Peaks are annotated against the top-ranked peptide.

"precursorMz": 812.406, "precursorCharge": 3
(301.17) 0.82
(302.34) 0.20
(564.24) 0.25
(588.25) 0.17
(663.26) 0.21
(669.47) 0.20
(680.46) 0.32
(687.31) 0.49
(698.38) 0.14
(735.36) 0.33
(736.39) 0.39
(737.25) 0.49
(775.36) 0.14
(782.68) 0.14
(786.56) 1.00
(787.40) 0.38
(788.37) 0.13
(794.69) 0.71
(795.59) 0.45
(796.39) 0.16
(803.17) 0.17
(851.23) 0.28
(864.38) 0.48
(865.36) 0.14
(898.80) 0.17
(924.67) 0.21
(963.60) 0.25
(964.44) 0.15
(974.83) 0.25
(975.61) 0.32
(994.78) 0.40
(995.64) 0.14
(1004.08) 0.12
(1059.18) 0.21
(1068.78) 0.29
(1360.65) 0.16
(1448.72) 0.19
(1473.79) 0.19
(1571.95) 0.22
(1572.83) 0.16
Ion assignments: 301.17 y4, 588.25 y7 +TGE, 735.36 y8 +F, 864.38 y9 +E, 963.60 y10 +V, 687.31 b6, 680.46 b12 2+, 737.25 b13 2+ +L, 1571.95 b14 +V, 851.23 b15 2+ +E, 924.67 b16 2+ +F, 974.83 b17 2+ +T, 669.47 b6-H2O, 994.78 b18-H2O 2+, 1059.18 b19-H2O 2+, 786.56 b14 2+ or b7, 865.36 y9 M+1, 964.44 y10 M+1, 1572.83 b14 M+1
Likeliest peptide: LAC[Carbamidomethyl]QTIVTDEDLLVEFTGEPGGA
Probability correct: 90%
Other candidates: none
Mods: carbamidomethylation on C3
Calculated mass: 2434.1574 Da
Explained intensity: 57%
Order not shown by the fragments: L1-I6, V7-L12, G18-E19, P20-A23

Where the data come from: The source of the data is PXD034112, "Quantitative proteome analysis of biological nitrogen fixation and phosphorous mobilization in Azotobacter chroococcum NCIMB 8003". The digestion used trypsin. Mass spectrometer Orbitrap Fusion, fragmentation CID. Low-resolution MS/MS; allow 0.5 m/z on fragment masses.